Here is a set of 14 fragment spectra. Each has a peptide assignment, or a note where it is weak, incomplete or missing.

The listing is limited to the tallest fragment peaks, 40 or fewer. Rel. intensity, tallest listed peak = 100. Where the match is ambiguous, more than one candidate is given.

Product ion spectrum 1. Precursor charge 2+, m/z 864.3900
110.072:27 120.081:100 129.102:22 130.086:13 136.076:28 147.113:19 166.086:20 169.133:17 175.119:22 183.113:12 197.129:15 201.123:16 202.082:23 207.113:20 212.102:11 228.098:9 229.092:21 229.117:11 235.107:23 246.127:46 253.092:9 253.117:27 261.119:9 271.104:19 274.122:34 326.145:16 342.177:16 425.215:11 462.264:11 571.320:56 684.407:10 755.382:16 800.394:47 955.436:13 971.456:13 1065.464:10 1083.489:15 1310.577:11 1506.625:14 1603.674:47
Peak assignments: y1 +F (166.09); y2 +S (253.12); b2 +NN (229.09); b3 +L (342.18); b9 (955.44); b10 +Q (1083.49); y2-H2O (235.11); b13-H2O (1310.58); imm H (110.07); imm F (120.08)
Best hit: NNLFHGNTGQTGSFSF
ID confidence: very likely
Other contenders: none in contention
PTMs: none | Theoretical neutral mass: 1726.7699 Da | Intensity explained: 31% | Bonds covered: 6 of 15 | Neutral mass: 1726.765 Da

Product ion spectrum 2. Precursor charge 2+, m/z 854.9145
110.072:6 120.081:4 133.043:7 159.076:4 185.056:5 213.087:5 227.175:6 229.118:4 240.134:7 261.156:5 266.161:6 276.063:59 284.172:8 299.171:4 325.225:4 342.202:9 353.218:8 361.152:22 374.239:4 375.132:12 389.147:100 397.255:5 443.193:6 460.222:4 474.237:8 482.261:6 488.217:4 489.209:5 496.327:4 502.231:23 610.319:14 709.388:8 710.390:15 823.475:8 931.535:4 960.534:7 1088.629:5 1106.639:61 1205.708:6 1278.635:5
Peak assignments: -
Best hit: unidentified
Neutral mass: 1707.814 Da

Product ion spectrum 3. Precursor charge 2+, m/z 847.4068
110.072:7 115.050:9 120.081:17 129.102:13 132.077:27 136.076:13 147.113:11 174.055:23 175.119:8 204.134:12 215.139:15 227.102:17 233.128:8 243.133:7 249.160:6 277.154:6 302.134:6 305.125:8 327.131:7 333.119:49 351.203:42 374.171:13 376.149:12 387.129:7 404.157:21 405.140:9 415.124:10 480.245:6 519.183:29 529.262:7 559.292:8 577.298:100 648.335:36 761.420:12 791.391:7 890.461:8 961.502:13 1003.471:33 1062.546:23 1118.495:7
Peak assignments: y1 +K (147.11); y2 +G (204.13); y3 +F (351.20); y4 +E (480.25); y5 +P (577.30); y6 +A (648.34); y7 +I (761.42); y8 +E (890.46); y9 +A (961.50); y10 +T (1062.55); b2 +NW[Dioxidation] (333.12); b3 +A (404.16); b4 +D (519.18); y1-H2O (129.10); y5-H2O (559.29); b3-NH3 (387.13); a2 (305.13); int IT (215.14); int PE (227.10); int EI (243.13); int TAE (302.13); int PEF (374.17); int W[Dioxidation]AD (405.14); imm F (120.08)
Best hit: NW[Dioxidation]ADITAEIAPEFGK
ID confidence: very likely
Other contenders: none in contention
PTMs: dioxidation on W2 | Theoretical neutral mass: 1692.7995 Da | Intensity explained: 72% | Bonds covered: 13 of 14 | Neutral mass: 1692.799 Da

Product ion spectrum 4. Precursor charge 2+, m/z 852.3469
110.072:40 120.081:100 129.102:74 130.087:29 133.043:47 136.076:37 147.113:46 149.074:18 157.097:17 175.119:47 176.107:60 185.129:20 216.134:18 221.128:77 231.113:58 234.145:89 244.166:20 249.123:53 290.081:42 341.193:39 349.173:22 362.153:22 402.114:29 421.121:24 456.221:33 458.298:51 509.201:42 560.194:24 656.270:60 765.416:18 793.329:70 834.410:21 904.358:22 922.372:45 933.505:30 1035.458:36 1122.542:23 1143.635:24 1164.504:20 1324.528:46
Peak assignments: y1 +K (147.11); y2 +S (234.15); y3 +D (349.17); y4 +C[Carbamidomethyl] (509.20); y5 +F (656.27); y6 +H (793.33); y7 +E (922.37); y8 +I (1035.46); y9 +E (1164.50); y10 +C[Carbamidomethyl] (1324.53); b2 +FT (249.12); y1-H2O (129.10); y1-NH3 (130.09); y2-H2O (216.13); y7-H2O (904.36); b2-H2O (231.11); b3-H2O (362.15); a2 (221.13); int C[Carbamidomethyl]E (290.08); int MC[Carbamidomethyl]E (421.12); int HFC[Carbamidomethyl]D (560.19); imm H (110.07); imm F (120.08); imm C(cam) (133.04)
Best hit: FTMC[Carbamidomethyl]EIEHFC[Carbamidomethyl]DSK
ID confidence: near certain
Other contenders: none in contention
PTMs: carbamidomethylation on C4 and carbamidomethylation on C10 | Theoretical neutral mass: 1702.6789 Da | Intensity explained: 69% | Bonds covered: 11 of 12 | Neutral mass: 1702.679 Da

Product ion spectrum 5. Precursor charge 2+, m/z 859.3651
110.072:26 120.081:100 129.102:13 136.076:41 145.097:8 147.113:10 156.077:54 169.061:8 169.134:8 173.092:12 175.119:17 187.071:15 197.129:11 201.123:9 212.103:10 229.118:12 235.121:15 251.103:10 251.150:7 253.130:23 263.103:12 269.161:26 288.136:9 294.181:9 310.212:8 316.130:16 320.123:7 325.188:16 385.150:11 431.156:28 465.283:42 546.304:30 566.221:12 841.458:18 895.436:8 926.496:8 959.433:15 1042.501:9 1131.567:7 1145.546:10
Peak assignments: y1 +H (156.08); y2 +L (269.16); y4 +PV (465.28); y8 (959.43); b2 +EG (187.07); y2-H2O (251.15); y8-CH4SO (895.44); y9-CH4SO (1042.50); b2-H2O (169.06); b3-H2O (316.13); b4-H2O (431.16); int PV-CO (169.13); int PV (197.13); int FD (263.10); int PVL (310.21); int GFD (320.12); imm H (110.07); imm F (120.08); imm Y (136.08)
Best hit: EGFDYFTDM[Oxidation]MPVLH
ID confidence: toss-up
Other contenders: EGFDYFTDMM[Oxidation]PVLH [toss-up]
Localization is not certain.
Neutral mass: 1716.716 Da

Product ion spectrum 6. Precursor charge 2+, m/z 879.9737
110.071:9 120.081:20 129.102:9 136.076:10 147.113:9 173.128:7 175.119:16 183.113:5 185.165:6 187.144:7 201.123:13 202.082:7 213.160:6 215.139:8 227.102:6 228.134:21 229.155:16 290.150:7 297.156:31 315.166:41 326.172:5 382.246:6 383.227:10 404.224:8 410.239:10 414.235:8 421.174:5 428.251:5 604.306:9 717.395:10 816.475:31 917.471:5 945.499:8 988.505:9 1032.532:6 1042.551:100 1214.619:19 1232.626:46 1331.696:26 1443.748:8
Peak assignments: y1 +R (175.12); y3 +TQ (404.22); y5 +AE (604.31); y8 +EVI (945.50); y10 +W[Trp->Kynurenin]P (1232.63); y11 +V (1331.70); b2 +LN (228.13); b3 +S (315.17); b4 +L (428.25); b6 +VW[Trp->Kynurenin] (717.40); b9 +PEV (1042.55); y10-H2O (1214.62); b3-H2O (297.16); b4-H2O (410.24); int SL-CO (173.13); int SL-H2O (183.11); int LV-CO (185.17); int SL (201.12); int NS (202.08); int LV (213.16); int PE (227.10); int VW[Trp->Kynurenin] (290.15); int PEV (326.17); int NSLV (414.24)
Best hit: LNSLVW[Trp->Kynurenin]PEVIAETQR
ID confidence: very likely
Other contenders: none in contention
PTMs: oxidation to kynurenine on W6 | Theoretical neutral mass: 1757.9312 Da | Intensity explained: 72% | Bonds covered: 10 of 14 | Neutral mass: 1757.933 Da

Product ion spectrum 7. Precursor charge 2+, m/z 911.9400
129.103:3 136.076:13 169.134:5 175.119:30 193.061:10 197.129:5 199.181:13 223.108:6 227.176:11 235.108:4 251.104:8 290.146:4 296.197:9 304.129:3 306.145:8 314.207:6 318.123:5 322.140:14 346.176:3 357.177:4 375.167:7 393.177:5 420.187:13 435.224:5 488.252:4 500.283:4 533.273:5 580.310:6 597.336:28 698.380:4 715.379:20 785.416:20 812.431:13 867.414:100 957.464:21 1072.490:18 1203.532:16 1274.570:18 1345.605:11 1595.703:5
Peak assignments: y1 +R (175.12); y2 +D (290.15); y4 +PI (500.28); y5 +P (597.34); y6 +T (698.38); y7 +S (785.42); y9 +GD (957.46); y10 +D (1072.49); y11 +M (1203.53); y12 +A (1274.57); y13 +A (1345.61); y15 +SY (1595.70); b2 +LL (227.18); b3 +S (314.21); y5-NH3 (580.31); b3-H2O (296.20); a2 (199.18); int SY-CO (223.11); int YA (235.11); int SY (251.10); int SYA-H2O (304.13); int YAA (306.15); int SYA (322.14); int SYAA (393.18); int LSYA (435.22); imm Y (136.08)
Best hit: LLSYAAMDGDSTPPIDR as its M+1 isotope
ID confidence: near certain
Other contenders: none in contention
PTMs: none | Theoretical neutral mass: 1820.8615 Da | Intensity explained: 60% | Bonds covered: 13 of 16 | Neutral mass: 1821.865 Da (M+1 peak)

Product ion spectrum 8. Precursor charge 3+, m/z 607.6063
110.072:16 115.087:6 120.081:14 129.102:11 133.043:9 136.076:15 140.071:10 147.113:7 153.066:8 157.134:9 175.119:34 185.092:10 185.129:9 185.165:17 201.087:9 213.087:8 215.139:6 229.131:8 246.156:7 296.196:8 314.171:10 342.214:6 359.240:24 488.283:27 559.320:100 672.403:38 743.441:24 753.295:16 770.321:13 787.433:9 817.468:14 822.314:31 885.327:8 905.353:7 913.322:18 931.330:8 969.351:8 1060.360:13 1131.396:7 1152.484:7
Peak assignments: y1 +R (175.12); y2 +A (246.16); y3 +L (359.24); y4 +E (488.28); y5 +A (559.32); y6 +L (672.40); y7 +A (743.44); b8 (931.33); y2-NH3 (229.13); y3-NH3 (342.21); b2-H2O (213.09); b7-H2O (753.30); b8-H2O (913.32); b9-H2O (1060.36); b10-H2O (1131.40); int AL-CO (157.13); int AL (185.13); int AE (201.09); int LAE (314.17); imm H (110.07); imm C(cam) (133.04)
Best hit: ETAW[Dioxidation]HGGC[Carbamidomethyl]M[Oxidation]ALAELAR
ID confidence: very likely
Other contenders: none in contention
PTMs: dioxidation on W4, carbamidomethylation on C8 and oxidation on M9 | Theoretical neutral mass: 1819.7982 Da | Intensity explained: 66% | Bonds covered: 8 of 15 | Neutral mass: 1819.797 Da

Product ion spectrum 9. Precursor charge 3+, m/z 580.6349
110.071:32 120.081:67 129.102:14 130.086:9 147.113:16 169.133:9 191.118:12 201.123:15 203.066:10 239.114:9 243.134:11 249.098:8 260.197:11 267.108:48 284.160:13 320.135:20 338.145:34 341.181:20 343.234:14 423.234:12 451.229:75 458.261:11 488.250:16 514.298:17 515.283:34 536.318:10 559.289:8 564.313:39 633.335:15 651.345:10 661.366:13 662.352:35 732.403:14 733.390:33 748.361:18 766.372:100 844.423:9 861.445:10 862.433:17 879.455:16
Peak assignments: y1 +K (147.11); y2 +I (260.20); y3 +T[Dehydrated] (343.23); y5 +GN (514.30); y6 +F (661.37); y7 +A (732.40); y8 +E (861.45); b2 +HE (267.11); b3 +A (338.15); b4 +L (451.23); b5 +L (564.31); b6 +S (651.35); b7 +D (766.37); b8 +L (879.46); y1-H2O (129.10); y1-NH3 (130.09); y8-NH3 (844.42); b2-H2O (249.10); b3-H2O (320.14); b6-H2O (633.34); b7-H2O (748.36); a2 (239.11); a4 (423.23); a5 (536.32); int LS (201.12); int SD (203.07); int LE (243.13); imm H (110.07); imm F (120.08)
Best hit: HEALLSDLEAFGNT[Dehydrated]IK
ID confidence: very likely
Other contenders: none in contention
PTMs: dehydration on T14 | Theoretical neutral mass: 1738.8890 Da | Intensity explained: 77% | Bonds covered: 13 of 15 | Neutral mass: 1738.883 Da

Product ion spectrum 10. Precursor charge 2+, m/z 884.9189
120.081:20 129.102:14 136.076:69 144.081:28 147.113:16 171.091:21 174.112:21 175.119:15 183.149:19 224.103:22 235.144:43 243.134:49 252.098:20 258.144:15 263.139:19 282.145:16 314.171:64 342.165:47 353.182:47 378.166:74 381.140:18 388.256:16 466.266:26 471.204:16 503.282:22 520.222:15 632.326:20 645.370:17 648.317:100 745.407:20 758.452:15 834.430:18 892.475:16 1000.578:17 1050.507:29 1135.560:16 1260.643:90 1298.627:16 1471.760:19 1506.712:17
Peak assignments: y1 +R (175.12); y7 (834.43); y9 +TD (1050.51); y11 +PI (1260.64); y13 +DM (1506.71); b2 +YV (263.14); b3 +D (378.17); a2 (235.14); imm Y (136.08)
Best hit: YVDMPITDVLQMMGR
ID confidence: likely
Other contenders: none in contention
Neutral mass: 1767.823 Da

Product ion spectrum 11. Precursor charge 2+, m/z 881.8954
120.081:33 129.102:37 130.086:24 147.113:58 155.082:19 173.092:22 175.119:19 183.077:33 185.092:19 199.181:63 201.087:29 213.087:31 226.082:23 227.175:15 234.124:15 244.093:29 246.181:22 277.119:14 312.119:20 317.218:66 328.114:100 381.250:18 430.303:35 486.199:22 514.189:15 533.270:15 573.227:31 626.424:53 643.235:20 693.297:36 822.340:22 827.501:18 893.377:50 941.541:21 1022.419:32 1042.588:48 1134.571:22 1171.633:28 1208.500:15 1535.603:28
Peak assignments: y1 +K (147.11); y5 (533.27); y6 +C[Carbamidomethyl] (693.30); y7 +E (822.34); y8 +A (893.38); y9 +E (1022.42); y10 +W (1208.50); y13 +PDD (1535.60); b2 +LI (227.18); y1-H2O (129.10); y1-NH3 (130.09); a2 (199.18); int PDD (328.11); int PDDW (514.19); int PDDWE (643.24)
Best hit: LIPDDWEAEC[Carbamidomethyl]GNTNK as its M+1 isotope
ID confidence: near certain
Other contenders: none in contention
PTMs: carbamidomethylation on C10 | Theoretical neutral mass: 1760.7676 Da | Intensity explained: 43% | Bonds covered: 8 of 14 | Neutral mass: 1761.776 Da (M+1 peak)

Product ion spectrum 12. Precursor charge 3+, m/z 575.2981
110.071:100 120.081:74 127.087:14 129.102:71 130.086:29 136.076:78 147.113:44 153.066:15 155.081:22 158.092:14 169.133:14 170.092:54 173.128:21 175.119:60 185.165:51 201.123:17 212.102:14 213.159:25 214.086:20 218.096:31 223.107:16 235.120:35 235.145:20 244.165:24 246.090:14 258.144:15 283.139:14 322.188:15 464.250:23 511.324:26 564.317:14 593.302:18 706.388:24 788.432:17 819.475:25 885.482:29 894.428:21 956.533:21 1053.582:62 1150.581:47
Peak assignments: y1 +R (175.12); y2 +F (322.19); y5 +AEA (593.30); y6 +I (706.39); y7 +L (819.48); y8 +H (956.53); y9 +P (1053.58); b2 +NM (246.09); y1-NH3 (158.09); a2 (218.10); imm H (110.07); imm F (120.08)
Best hit: NMISSHPHLIAEAFR as its M+1 isotope
ID confidence: near certain
Other contenders: none in contention
PTMs: none | Theoretical neutral mass: 1721.8672 Da | Intensity explained: 37% | Bonds covered: 8 of 14 | Neutral mass: 1722.872 Da (M+1 peak)

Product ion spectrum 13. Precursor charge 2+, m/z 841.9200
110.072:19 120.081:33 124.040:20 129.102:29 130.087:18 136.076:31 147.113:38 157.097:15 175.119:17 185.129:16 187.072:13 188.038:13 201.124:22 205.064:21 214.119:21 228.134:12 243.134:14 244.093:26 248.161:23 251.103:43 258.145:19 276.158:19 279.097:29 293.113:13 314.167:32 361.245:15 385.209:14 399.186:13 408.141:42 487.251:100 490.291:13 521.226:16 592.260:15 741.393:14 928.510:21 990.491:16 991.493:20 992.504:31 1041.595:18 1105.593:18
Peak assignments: y1 +K (147.11); y2 +T (248.16); y3 +L (361.25); y4 +E (490.29); y8 (992.50); y9 +L (1105.59); b2 +VG (157.10); b3 +G (214.12); y1-NH3 (130.09); y8-CH4SO (928.51); y9-CH4SO (1041.60); a2 (129.10); int GGE (244.09); imm F (120.08)
Best hit: VGGESFLNQM[Oxidation]LELTK as its M+1 isotope
ID confidence: likely
Other contenders: VGGESFLN[Deamidated]QM[Oxidation]LELTK [long shot]
Either deamidation, or the instrument picked a heavier isotope.
Neutral mass: 1681.825 Da (M+1 peak)

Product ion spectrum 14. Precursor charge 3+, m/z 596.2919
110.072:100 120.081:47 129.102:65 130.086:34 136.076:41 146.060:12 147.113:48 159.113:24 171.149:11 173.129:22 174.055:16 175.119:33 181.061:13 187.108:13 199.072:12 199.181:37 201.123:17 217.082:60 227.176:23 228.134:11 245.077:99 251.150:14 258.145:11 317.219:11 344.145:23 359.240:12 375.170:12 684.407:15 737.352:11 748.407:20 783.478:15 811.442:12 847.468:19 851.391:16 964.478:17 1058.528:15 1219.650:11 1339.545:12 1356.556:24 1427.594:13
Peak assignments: y1 +K (147.11); y3 +AV (317.22); y3(2+) (159.11); y9 (1058.53); b2 +LS (201.12); y1-H2O (129.10); y1-NH3 (130.09); a2 (173.13); imm H (110.07); imm F (120.08)
Best hit: LSENFHFDLNHDAVK as its M+1 isotope
ID confidence: toss-up
Other contenders: none in contention
Neutral mass: 1785.854 Da (M+1 peak)

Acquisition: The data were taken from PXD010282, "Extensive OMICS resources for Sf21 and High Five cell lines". Organisms in this study: Spodoptera frugiperda and Trichoplusia ni. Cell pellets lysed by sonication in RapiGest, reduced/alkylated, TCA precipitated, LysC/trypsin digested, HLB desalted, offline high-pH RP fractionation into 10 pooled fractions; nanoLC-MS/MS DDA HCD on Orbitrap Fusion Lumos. Proteins were proteolysed with trypsin. The software merged each recognised isotope cluster into one peak at charge 1.